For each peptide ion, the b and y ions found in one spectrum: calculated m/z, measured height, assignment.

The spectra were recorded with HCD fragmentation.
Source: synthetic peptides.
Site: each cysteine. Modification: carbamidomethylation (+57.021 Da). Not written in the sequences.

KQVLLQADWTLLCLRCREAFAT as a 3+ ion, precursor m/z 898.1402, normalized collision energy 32
mz[120.066] = 650 y1
mz[257.161] = 2728 b2
mz[356.229] = 3507 b3
mz[469.313] = 2208 b4
mz[582.397] = 1818 b5
mz[755.387] = 650 y12²⁺
mz[805.911] = 909 y13²⁺
mz[896.520] = 520 b8
mz[898.950] = 9094 y14²⁺
mz[956.464] = 2468 y15²⁺
mz[991.982] = 4677 y16²⁺
mz[1056.012] = 7143 y17²⁺
mz[1112.554] = 10000 y18²⁺
mz[1169.096] = 9224 y19²⁺
mz[1218.630] = 7531 y20²⁺
mz[1282.659] = 3248 y21²⁺

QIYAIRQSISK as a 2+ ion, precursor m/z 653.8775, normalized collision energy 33
mz[147.113] = 2000 y1
mz[234.145] = 3701 y2
mz[242.150] = 1500 b2
mz[347.229] = 300 y3
mz[405.213] = 300 b3
mz[476.250] = 300 b4
mz[533.306] = 1100 y9²⁺
mz[580.825] = 500 b10²⁺
mz[589.848] = 400 y10²⁺
mz[718.421] = 1300 y6
mz[745.436] = 300 b6
mz[831.505] = 1200 y7
mz[902.542] = 3000 y8
mz[960.526] = 1000 b8
mz[1065.605] = 10000 y9
mz[1073.610] = 1200 b9
mz[1160.642] = 700 b10
mz[1178.689] = 900 y10

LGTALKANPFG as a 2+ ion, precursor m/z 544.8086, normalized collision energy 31
mz[171.113] = 2400 b2
mz[223.108] = 1100 y2
mz[272.160] = 1899 b3
mz[320.160] = 6001 y3
mz[343.198] = 1300 b4
mz[385.232] = 1300 b8²⁺
mz[433.758] = 1200 b9²⁺
mz[434.203] = 600 y4
mz[456.282] = 700 b5
mz[505.241] = 200 y5
mz[507.293] = 200 b10²⁺
mz[584.377] = 200 b6
mz[633.336] = 2400 y6
mz[655.414] = 500 b7
mz[746.420] = 3601 y7
mz[769.457] = 10000 b8
mz[817.457] = 2200 y8
mz[918.504] = 1400 y9
mz[975.526] = 2500 y10

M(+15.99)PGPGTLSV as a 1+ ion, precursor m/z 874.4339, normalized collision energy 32
mz[205.118] = 800 y2
mz[245.095] = 3201 b2
mz[302.117] = 1700 b3
mz[318.202] = 400 y3
mz[399.170] = 300 b4
mz[456.191] = 700 b5
mz[557.239] = 1100 b6
mz[573.324] = 10000 y6
mz[630.346] = 3999 y7
mz[670.323] = 1100 b7
mz[727.398] = 6001 y8
mz[757.355] = 500 b8

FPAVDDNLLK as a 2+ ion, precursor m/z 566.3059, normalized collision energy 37
mz[147.113] = 2800 y1
mz[245.128] = 3701 b2
mz[260.197] = 2900 y2
mz[316.166] = 1600 b3
mz[373.281] = 900 y3
mz[415.234] = 400 b4
mz[487.324] = 2400 y4
mz[492.772] = 4500 y9²⁺
mz[530.261] = 500 b5
mz[602.351] = 2200 y5
mz[645.288] = 600 b6
mz[717.378] = 4600 y6
mz[759.331] = 900 b7
mz[816.446] = 6499 y7
mz[887.483] = 10000 y8
mz[984.536] = 1500 y9

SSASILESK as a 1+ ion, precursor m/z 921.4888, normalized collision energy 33
mz[147.113] = 986 y1
mz[175.071] = 1549 b2
mz[234.145] = 6621 y2
mz[246.108] = 2253 b3
mz[333.140] = 7607 b4
mz[363.187] = 4226 y3
mz[446.225] = 4507 b5
mz[476.271] = 10000 y4
mz[559.309] = 1549 b6
mz[589.356] = 1971 y5
mz[676.388] = 3098 y6
mz[688.351] = 563 b7
mz[747.425] = 1127 y7

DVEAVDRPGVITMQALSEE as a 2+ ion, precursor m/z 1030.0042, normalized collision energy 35
mz[148.060] = 4700 y1
mz[215.103] = 8433 b2
mz[277.103] = 3252 y2
mz[344.145] = 8555 b3
mz[364.135] = 5781 y3
mz[415.182] = 10000 b4
mz[477.219] = 2169 y4
mz[514.251] = 1927 b5
mz[519.764] = 1326 b10²⁺
mz[548.256] = 964 y5
mz[576.306] = 1445 b11²⁺
mz[626.830] = 3494 b12²⁺
mz[676.315] = 844 y6
mz[692.350] = 844 b13²⁺
mz[756.380] = 964 b14²⁺
mz[785.379] = 8677 b7
mz[791.898] = 5181 b15²⁺
mz[848.440] = 482 b16²⁺
mz[882.432] = 361 b8
mz[939.453] = 844 b9
mz[1038.521] = 7227 b10
mz[1151.605] = 6748 b11
mz[1252.653] = 3613 b12
mz[1383.694] = 2771 b13
mz[1511.752] = 1326 b14
mz[1582.789] = 602 b15

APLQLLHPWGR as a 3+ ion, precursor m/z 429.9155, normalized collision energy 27
mz[169.097] = 2265 b2
mz[232.140] = 566 y2
mz[258.140] = 7548 y4²⁺
mz[282.181] = 189 b3
mz[326.669] = 1510 y5²⁺
mz[383.211] = 566 y6²⁺
mz[387.237] = 189 b7²⁺
mz[410.240] = 189 b4
mz[418.220] = 1510 y3
mz[439.753] = 2265 y7²⁺
mz[503.783] = 4719 y8²⁺
mz[515.273] = 10000 y4
mz[523.324] = 189 b5
mz[560.325] = 8871 y9²⁺
mz[608.851] = 2643 y10²⁺
mz[636.408] = 566 b6
mz[652.331] = 3021 y5
mz[765.415] = 1699 y6
mz[773.467] = 566 b7
mz[878.500] = 1510 y7
mz[1006.558] = 378 y8

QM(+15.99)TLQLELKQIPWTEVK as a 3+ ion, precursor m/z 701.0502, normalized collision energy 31
mz[147.113] = 1500 y1
mz[246.181] = 1700 y2
mz[276.101] = 600 b2
mz[375.224] = 500 y3
mz[377.149] = 200 b3
mz[380.205] = 1300 y6²⁺
mz[476.271] = 800 y4
mz[490.233] = 200 b4
mz[551.302] = 100 b9²⁺
mz[564.824] = 700 y9²⁺
mz[615.332] = 200 b10²⁺
mz[621.366] = 800 y10²⁺
mz[662.351] = 500 y5
mz[671.874] = 100 b11²⁺
mz[685.888] = 200 y11²⁺
mz[742.430] = 1500 y12²⁺
mz[759.404] = 10000 y6
mz[806.459] = 1700 y13²⁺
mz[860.418] = 200 b7
mz[863.001] = 700 y14²⁺
mz[872.488] = 1300 y7
mz[913.525] = 2200 y15²⁺
mz[987.042] = 200 y16²⁺
mz[1000.546] = 1700 y8
mz[1128.641] = 500 y9

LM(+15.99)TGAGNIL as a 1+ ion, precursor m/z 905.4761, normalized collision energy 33
mz[261.127] = 10000 b2
mz[362.174] = 5410 b3
mz[419.196] = 3999 b4
mz[490.233] = 4353 b5
mz[547.254] = 3647 b6
mz[645.357] = 4824 y7
mz[661.297] = 9648 b7
mz[774.381] = 6353 b8

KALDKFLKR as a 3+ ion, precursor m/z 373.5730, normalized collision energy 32
mz[175.119] = 6987 y1
mz[200.139] = 323 b2
mz[208.653] = 215 y3²⁺
mz[282.187] = 968 y4²⁺
mz[303.214] = 3656 y2
mz[313.223] = 215 b3
mz[346.234] = 2365 y5²⁺
mz[403.748] = 2042 y6²⁺
mz[416.298] = 8383 y3
mz[428.250] = 860 b4
mz[460.290] = 1828 y7²⁺
mz[495.808] = 2903 y8²⁺
mz[556.345] = 430 b5
mz[563.366] = 10000 y4
mz[691.461] = 3226 y5
mz[806.488] = 5480 y6
mz[816.498] = 215 b7
mz[919.572] = 215 y7